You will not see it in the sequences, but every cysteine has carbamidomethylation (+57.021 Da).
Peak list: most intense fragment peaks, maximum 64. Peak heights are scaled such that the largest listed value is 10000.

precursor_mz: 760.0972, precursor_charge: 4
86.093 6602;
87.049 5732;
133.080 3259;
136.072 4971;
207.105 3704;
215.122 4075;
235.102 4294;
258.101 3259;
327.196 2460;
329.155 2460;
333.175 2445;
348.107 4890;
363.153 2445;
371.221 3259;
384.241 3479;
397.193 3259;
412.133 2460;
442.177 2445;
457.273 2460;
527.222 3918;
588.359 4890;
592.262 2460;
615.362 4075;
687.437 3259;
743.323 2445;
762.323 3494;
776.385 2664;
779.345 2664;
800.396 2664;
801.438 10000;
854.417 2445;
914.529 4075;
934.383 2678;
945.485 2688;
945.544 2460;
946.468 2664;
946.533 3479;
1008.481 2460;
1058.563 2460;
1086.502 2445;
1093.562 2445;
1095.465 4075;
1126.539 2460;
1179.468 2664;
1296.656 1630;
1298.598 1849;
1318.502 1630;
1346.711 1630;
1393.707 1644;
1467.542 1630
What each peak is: y6 615.362, b6 762.323, y15++ 800.396, b9 1086.502
Interpretation: M(ox)KDENQNPLTNHTAGSVYCFVLGNGVR - 60%
Neutral mass: 3036.360 Da

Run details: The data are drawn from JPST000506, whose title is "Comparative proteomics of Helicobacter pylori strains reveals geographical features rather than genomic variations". Experimental condition: organism: Helicobacter pylori. The protease here was trypsin.